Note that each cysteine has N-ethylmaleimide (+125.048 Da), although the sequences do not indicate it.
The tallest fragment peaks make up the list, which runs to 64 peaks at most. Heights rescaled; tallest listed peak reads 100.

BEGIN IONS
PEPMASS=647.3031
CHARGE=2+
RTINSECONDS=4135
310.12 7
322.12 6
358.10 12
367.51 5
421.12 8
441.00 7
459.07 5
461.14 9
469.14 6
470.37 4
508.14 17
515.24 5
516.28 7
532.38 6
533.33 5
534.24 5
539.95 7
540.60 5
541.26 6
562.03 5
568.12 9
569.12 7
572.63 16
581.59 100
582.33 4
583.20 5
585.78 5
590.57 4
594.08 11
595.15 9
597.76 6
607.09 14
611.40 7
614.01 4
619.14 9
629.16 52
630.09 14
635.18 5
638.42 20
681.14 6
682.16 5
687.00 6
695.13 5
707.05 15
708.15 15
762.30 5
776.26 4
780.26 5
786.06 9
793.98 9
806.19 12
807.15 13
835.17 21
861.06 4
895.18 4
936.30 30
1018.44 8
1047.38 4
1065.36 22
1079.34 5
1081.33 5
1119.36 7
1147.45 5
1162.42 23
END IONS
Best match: MPETCVSVFR
Match probability: 0.99
Modifications: only the fixed ones | Molecular formula: C56H88N14O17S2 | Calculated mass: 1292.5893 Da | Mass error: +1.8 ppm | Intensity explained: 48% | Cleavages seen: 9 of 9 | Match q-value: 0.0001 | Protein: Pancreatic secretory granule membrane major glycoprotein GP2 (Gp2, Q9D733) | Position in protein: 97-106 | Organism: Mus musculus
Annotation:
y2 +FR	322.12
y3 +V	421.12
y4 +S	508.14
y5 +V	607.09
y6 +C	835.17
y7 +T	936.30
y8 +E	1065.36
y9 +P	1162.42
y9^2+	581.59
b3 +MPE	358.10
b4 +T	459.07
b5 +C	687.00
b6 +V	786.06
b9 +SVF	1119.36
y8-18	1047.38
y9-18^2+	572.63
b4-18	441.00
precursor-18^2+	638.42

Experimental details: Protein digestion was performed with trypsin. Setup: Orbitrap Fusion Lumos, CID. Expect fragment mass errors of up to 0.5 m/z.